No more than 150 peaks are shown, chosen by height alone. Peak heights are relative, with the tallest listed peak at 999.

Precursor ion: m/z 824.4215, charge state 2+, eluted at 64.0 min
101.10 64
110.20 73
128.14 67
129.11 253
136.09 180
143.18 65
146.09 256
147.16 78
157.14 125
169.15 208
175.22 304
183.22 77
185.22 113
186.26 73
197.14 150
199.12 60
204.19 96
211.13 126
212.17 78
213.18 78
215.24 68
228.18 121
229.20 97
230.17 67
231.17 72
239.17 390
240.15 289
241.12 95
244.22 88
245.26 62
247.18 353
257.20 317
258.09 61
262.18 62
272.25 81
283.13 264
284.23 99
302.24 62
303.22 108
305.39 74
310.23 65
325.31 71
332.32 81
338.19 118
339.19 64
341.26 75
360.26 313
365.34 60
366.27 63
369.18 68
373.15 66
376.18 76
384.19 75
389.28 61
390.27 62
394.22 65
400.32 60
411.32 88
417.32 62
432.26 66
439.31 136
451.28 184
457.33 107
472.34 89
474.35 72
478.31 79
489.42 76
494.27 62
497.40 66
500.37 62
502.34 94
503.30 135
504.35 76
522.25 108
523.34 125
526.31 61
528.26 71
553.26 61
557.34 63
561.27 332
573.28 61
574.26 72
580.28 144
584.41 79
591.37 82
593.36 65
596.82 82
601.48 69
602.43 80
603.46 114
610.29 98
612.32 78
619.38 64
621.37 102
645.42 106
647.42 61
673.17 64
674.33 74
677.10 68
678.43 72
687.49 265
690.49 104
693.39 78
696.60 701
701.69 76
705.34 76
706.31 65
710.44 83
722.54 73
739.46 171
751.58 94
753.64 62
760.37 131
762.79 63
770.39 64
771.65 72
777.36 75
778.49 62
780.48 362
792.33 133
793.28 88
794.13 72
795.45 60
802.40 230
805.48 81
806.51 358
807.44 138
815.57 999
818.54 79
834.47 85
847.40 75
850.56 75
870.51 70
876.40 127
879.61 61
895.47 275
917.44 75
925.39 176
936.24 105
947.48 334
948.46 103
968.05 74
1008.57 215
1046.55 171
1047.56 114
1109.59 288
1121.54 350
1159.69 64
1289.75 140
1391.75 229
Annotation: 175.22 y1 +R, 338.19 y2 +Y, 451.28 y3 +I, 580.28 y4 +E, 693.39 y5 +I, 780.48 y6 +S, 895.47 y7 +D, 1008.57 y8 +L, 1109.59 y9 +T, 619.38 y10++ +Q, 1391.75 y12 +PG, 696.60 y12++, 257.20 b2 +QQ, 411.32 b4 +PG, 157.14 y1-H2O, 239.17 b2-H2O, 394.22 b4-NH3, 522.25 b5-NH3, 101.10 a1, 612.32 a6, 815.57 precursor-H2O++, 136.09 Y immonium
Sequence: QQPGQTLDSIEIYR (secure)
Monoisotopic mass: 1646.8264 Da
Bonds covered: 11 of 13
Source protein: Putative virion structural protein 19 (SPN3US_0153, G5DEP6)
Location: 9-22
Taxon: Salmonella phage
Order not shown by the fragments: P3-G4

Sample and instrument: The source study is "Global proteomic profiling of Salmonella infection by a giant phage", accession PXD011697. The sample originates from Salmonella phage SPN3US. Sample details: material: cells; medium: M9CA medium with glucose. For digestion, trypsin was used. Acquisition was done on Orbitrap Fusion Lumos. Fragment masses are of low resolution, good to about 0.5 m/z.